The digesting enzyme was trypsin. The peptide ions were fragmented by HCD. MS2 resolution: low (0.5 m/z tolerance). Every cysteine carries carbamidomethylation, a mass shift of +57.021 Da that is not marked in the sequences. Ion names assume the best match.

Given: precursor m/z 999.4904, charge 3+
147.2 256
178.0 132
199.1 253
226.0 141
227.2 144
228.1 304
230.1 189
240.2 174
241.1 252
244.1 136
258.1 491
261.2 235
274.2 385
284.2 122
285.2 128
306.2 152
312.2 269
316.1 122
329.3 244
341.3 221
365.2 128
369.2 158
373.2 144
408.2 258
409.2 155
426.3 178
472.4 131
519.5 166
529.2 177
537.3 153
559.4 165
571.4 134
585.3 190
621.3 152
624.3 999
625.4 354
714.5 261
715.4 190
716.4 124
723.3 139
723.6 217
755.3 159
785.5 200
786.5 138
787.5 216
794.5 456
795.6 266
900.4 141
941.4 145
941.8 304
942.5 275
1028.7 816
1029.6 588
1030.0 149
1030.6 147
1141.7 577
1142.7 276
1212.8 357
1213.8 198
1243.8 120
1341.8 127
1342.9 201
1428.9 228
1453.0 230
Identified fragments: 147.2 is y1+ | 261.2 is y2+ | 408.2 is y3+ | 537.3 is y4+ | 624.3 is y5+ | 723.6 is y6+ | 794.5 is y7+ | 941.8 is y8+ | 1028.7 is y9+ | 1141.7 is y10+ | 571.4 is y10++ | 1212.8 is y11+ | 1341.8 is y12+ | 227.2 is b2+ | 284.2 is b3+ | 341.3 is b4+ | 585.3 is b6+ | 714.5 is b7+ | 785.5 is b8+ | 900.4 is b9+ | 1428.9 is b14+ | 519.5 is y4-H2O+ | 625.4 is y5+ 13C | 795.6 is y7+ 13C | 1029.6 is y9+ 13C | 1142.7 is y10+ 13C | 1213.8 is y11+ 13C
Match: LLGGLMEADVNEEGVQEALSFAVSEFNK
Confidence in the match: 99%
Lower-ranked matches: none found
Modified residues: none | Calculated monoisotopic mass: 2995.4485 Da | Precursor mass error: +0.3 ppm | Bonds covered: 20 of 27 | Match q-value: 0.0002